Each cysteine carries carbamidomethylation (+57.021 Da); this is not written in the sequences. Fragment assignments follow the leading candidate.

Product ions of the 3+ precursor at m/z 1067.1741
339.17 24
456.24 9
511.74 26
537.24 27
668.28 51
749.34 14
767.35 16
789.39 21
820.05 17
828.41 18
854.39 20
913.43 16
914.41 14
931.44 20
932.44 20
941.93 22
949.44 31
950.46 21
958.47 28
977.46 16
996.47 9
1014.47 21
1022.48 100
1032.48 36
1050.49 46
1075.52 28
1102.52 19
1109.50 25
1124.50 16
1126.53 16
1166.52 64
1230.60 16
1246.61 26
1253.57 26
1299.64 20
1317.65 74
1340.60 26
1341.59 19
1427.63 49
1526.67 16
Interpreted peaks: y4+ = 537.24; y5+ = 668.28; y6+ = 767.35; y7+ = 854.39; y9+ = 1022.48; y9++ = 511.74; y10+ = 1109.50; y11+ = 1166.52; y12+ = 1253.57; y13+ = 1340.60; y14+ = 1427.63; y15+ = 1526.67; y19++ = 941.93; y20++ = 977.46; y22++ = 1075.52; b8+ = 749.34; b10+ = 949.44; b11+ = 1050.49; b13+ = 1246.61; b14+ = 1317.65; y9-CH4SO+ = 958.47; y11-CH4SO+ = 1102.52; b10-H2O+ = 931.44; b11-H2O+ = 1032.48; b14-H2O+ = 1299.64; int. PTSAV = 456.24; b10-H2O+ iso1 = 932.44
Proposed sequence: LSTTGSSDSITPVAPTSAVSSSGSPASVMTNM[Oxidation]R (probable)
PTMs: oxidation on M32; Elemental formula: C129H219N37O53S2; Calculated monoisotopic mass: 3198.5020 Da; Error: -0.5 ppm; Matched intensity: 79%; Protein: TSC22 domain family protein 1 (TSC22D1, Q15714); Taxon: Homo sapiens; Observed mass: 3198.500 Da; Stretches of unproven order: L1-D8, S9-I10, P12-V13, P15-A18, P25-A26, T30-R33

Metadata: Source organism: Homo sapiens. The sample: strain: U2OS; treatment: untreated; time: 0 h; extract: His10-SUMO-2 conjugate purification (denaturing). Digest: trypsin. For these spectra the fragmentation method was HCD.